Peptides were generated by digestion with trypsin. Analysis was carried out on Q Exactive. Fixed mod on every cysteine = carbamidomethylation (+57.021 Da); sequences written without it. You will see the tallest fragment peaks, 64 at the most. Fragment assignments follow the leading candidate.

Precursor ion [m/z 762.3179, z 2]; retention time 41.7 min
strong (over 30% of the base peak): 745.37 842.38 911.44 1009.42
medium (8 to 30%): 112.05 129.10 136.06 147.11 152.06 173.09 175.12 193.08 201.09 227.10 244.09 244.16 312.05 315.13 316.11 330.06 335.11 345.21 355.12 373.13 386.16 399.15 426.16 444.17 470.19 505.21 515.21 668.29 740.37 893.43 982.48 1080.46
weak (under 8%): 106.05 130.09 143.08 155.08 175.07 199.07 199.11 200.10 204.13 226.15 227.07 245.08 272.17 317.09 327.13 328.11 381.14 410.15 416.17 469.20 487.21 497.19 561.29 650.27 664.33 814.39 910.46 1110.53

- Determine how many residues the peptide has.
  Peptide length = 15 residues.

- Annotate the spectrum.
  147.11 y_1, 244.16 y_2, 345.21 y_3, 561.29 y_5, 745.37 y_7, 1009.42 y_9, 505.21 y_9++, 1080.46 y_10, 201.09 b_2, 316.11 b_3, 373.13 b_4, 444.17 b_5, 515.21 b_6, 129.10 y_1-H2O, 130.09 y_1-NH3, 226.15 y_2-H2O, 814.39 y_8-H3PO4, 911.44 y_9-H3PO4, 982.48 y_10-H3PO4, 1110.53 y_12-H3PO4, 355.12 b_4-H2O, 426.16 b_5-H2O, 497.19 b_6-H2O, 173.09 a_2, 416.17 a_5, 487.21 a_6, 143.08 internal-AA, 175.07 internal-SS, 199.11 internal-TP, 200.10 internal-GAA, 227.07 internal-ED-H2O, 244.09 internal-DGA, 245.08 internal-ED, 315.13 internal-DGAA

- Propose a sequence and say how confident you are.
  AEDGAAPS(+79.97)PSSETPK
Confidence: near certain

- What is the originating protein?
  Myristoylated alanine-rich C-kinase substrate (Marcks, P30009, Rattus norvegicus), residues 131 to 145.

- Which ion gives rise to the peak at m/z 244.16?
  That's y_2 at m/z 244.16, in other words the last 2 residues (PK), charge 1+.

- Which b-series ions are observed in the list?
  b2, b3, b4, b5 and b6.

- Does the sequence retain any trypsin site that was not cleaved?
  There are none.